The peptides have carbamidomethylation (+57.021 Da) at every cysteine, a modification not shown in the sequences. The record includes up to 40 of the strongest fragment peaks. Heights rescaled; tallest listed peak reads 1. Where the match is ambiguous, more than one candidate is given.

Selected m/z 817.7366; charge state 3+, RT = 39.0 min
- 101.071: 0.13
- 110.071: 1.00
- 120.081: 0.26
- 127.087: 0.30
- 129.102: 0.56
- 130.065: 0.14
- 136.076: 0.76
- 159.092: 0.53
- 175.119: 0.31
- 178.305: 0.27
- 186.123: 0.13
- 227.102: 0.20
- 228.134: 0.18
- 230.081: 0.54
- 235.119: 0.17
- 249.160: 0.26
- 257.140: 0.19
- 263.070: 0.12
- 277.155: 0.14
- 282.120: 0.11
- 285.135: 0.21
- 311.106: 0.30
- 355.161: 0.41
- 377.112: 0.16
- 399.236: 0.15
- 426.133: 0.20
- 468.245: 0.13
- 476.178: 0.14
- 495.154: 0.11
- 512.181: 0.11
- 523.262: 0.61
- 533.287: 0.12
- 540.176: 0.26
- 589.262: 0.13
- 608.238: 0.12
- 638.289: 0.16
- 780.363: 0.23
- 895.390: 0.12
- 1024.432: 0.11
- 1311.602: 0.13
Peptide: YLFHPEQLITGKEDAAN(deam)NYAR
Posterior probability: 0.85
Also possible: something unlisted (confidence 0.15)
Elemental formula: C110H163N29O35 | Calculated mass: 2450.1866 Da | Share of listed intensity explained: 54% | Bonds covered: 7 of 20 | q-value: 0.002 | Protein: Tubulin alpha chain (O3P69_017423, A0AAW0TYU5) | Residues: 112-132 | Taxon: Scylla paramamosain
Identified fragments: 101.071 immonium Q, 110.071 immonium H, 120.081 immonium F, 136.076 immonium Y, 175.119 y1, 186.123 internal GK, 227.102 internal PE, 235.119 internal HP, 249.160 a2, 257.140 internal FH-28, 277.155 b2, 285.135 internal FH, 355.161 internal PEQ, 468.245 internal PEQL, 523.262 y4, 638.289 y5, 780.363 y7, 895.390 y8, 1024.432 y9

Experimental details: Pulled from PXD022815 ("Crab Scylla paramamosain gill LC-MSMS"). This sample is of Scylla paramamosain origin. Cleaved with trypsin. The peptide ions were fragmented by HCD; the mass spectrometer was Orbitrap Fusion Lumos.